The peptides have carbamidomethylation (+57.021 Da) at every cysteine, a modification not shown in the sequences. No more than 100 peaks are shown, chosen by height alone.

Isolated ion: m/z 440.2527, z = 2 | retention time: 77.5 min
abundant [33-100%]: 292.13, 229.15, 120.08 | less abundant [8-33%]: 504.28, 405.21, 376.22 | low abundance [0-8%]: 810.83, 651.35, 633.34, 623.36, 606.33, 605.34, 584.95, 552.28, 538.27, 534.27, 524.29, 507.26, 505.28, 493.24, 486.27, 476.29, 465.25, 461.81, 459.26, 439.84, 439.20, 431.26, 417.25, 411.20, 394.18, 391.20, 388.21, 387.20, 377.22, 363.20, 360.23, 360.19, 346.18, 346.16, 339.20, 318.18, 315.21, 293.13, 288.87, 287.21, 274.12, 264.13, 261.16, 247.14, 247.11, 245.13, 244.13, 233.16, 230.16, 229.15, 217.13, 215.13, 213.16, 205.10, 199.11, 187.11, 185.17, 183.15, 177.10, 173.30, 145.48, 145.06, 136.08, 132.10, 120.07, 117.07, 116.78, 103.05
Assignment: SGFLVFPL
Confidence in the match: 99%
Modified residues: none
Monoisotopic mass: 878.4902 Da
Mass error: +0.7 ppm
Matched intensity: 79%
Bond coverage: 6 of 7
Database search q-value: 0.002
Order not shown by the fragments: S1-G2
Fragment matches: 117.07: a2; 120.08: immonium F; 132.10: y1; 145.06: b2; 177.10: int(GF-CO); 185.17: int(LV-CO); 205.10: int(GF); 213.16: int(LV); 217.13: int(FP-CO); 229.15: y2; 230.16: y2 13C; 233.16: int(FL-CO); 245.13: int(FP); 247.14: int(VF); 261.16: int(FL); 264.13: a3; 274.12: b3-H2O; 292.13: b3; 293.13: b3 13C; 318.18: int(GFL); 360.23: int(FLV); 376.22: y3; 377.22: a4; 387.20: b4-H2O; 388.21: b4-H2O 13C; 405.21: b4; 417.25: int(GFLV); 476.29: a5; 486.27: b5-H2O; 504.28: b5; 505.28: b5 13C; 623.36: a6; 633.34: b6-H2O; 651.35: b6

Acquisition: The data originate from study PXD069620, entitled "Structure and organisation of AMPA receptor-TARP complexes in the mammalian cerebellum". Origin (species): Sus scrofa domesticus. Experimental condition: material: cerebellar synaptosome AMPA receptor complexes; treatment: GluA4 nanobody (Nb74) pull-down. Enzyme used for proteolysis: trypsin. How were the spectra acquired? On Q Exactive Plus, using HCD.